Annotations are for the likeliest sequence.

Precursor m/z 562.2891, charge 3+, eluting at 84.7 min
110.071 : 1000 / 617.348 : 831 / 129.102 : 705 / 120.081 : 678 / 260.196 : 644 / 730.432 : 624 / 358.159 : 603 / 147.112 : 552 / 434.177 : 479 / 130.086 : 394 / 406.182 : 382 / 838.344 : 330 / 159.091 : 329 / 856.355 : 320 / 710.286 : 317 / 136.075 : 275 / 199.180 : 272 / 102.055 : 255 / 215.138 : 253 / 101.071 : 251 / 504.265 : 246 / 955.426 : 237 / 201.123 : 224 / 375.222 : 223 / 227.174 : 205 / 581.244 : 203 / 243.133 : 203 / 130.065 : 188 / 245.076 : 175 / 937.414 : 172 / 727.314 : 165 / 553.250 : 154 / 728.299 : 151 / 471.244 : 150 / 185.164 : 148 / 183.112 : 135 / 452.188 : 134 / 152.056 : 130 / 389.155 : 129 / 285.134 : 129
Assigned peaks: y1 +K = 147.112, y2 +L = 260.196, y3 +D = 375.222, y4 +E = 504.265, y5 +L = 617.348, y6 +I = 730.432, b4 = 452.188, b6 +FE = 728.299, b7 +Q = 856.355, b8 +V = 955.426, y1-H2O = 129.102, y1-NH3 = 130.086, b4-H2O = 434.177, b5-H2O = 581.244, b6-H2O = 710.286, b7-H2O = 838.344, b8-H2O = 937.414, a1 = 102.055, internal IL-CO = 199.180, internal LE-CO = 215.138, internal IL = 227.174, internal LE = 243.133, internal ED = 245.076, internal HF = 285.134, internal LED = 358.159, internal ILED = 471.244, imm. Q = 101.071, imm. H = 110.071, imm. F = 120.081
Candidates, best first: {"ENAHFEQVILEDLK": "99%"}
Molecular formula: C75H117N19O25 | Calculated monoisotopic mass: 1683.8468 Da | Mass error: -0.8 ppm | Backbone bonds with an ion: 9 of 13 | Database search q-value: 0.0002 | Species: Brugia malayi | Order not fixed by the main ion series: E1-H4, F5-E6

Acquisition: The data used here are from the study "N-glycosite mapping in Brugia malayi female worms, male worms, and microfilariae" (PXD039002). Sampled organism(s): Brugia malayi. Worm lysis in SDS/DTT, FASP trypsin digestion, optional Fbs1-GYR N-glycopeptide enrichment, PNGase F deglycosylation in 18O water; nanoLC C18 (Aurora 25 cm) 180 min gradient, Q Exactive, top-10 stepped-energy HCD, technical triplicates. Conditions of this sample: material: microfilariae; time: microfilariae; treatment: PNGase F deglycosylation in 18O water; extract: total tryptic peptides (no enrichment). Enzyme used for proteolysis: trypsin. The spectra come from Q Exactive, and fragmentation was by HCD.